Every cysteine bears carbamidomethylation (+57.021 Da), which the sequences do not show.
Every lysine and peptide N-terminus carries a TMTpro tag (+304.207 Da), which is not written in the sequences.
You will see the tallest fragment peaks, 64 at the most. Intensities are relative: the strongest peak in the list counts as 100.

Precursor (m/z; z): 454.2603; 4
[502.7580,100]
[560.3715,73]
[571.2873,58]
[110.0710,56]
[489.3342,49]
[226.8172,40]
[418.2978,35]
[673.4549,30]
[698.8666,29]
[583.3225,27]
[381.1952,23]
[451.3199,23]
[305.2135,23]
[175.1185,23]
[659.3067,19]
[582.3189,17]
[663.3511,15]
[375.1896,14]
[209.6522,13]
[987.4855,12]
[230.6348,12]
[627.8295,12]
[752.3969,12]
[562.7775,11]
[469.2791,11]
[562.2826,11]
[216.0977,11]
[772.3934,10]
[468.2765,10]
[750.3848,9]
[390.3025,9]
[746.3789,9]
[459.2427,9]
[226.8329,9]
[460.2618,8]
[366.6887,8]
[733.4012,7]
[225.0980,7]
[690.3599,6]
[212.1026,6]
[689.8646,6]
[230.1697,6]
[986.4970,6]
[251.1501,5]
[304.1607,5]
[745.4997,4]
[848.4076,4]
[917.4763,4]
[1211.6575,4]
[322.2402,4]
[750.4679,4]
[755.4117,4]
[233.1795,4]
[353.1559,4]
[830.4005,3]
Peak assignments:
- y1 +R, 175.1185
- y2 +E, 304.1607
- y3 +R, 460.2618
- y3²⁺, 230.6348
- y7, 917.4763
- y7²⁺, 459.2427
- y8²⁺ +S, 502.7580
- y9²⁺ +H, 571.2873
- y9³⁺, 381.1952
- y10²⁺ +L, 627.8295
- y11²⁺ +A, 663.3511
- y12²⁺ +A, 698.8666
- b1 +I, 418.2978
- b2 +A, 489.3342
- b3 +A, 560.3715
- b4 +L, 673.4549
- y5-NH3, 659.3067
- y6-NH3, 772.3934
- y8-H2O, 986.4970
- y8-NH3, 987.4855
- y9-H2O²⁺, 562.2826
- y9-NH3²⁺, 562.7775
- y12-H2O²⁺, 689.8646
- y12-NH3²⁺, 690.3599
- a1, 390.3025
- internal SQ, 216.0977
- internal HS, 225.0980
- internal LH, 251.1501
- internal HSQ, 353.1559
- imm(H), 110.0710
- cleaved tag, 305.2135
Best candidate: IAALHSQLTDRER (prob. 99%)
Elemental formula: C71[13C]7H133N23[15N]2O24
Calculated mass: 1813.0131 Da
Mass error: -0.5 ppm
Bonds covered: 9 of 12
Protein's organism: Bdellovibrio bacteriovorus
Stretches of unproven order: Q7-D10

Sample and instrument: The sample comes from Bdellovibrio bacteriovorus HD100. Sample details: strain: HD100 and K-12 MG1655; material: cell pellet; genotype: wild type; medium: Ca/HEPES buffer. The protease here was trypsin. The spectra were recorded on Orbitrap Fusion Lumos.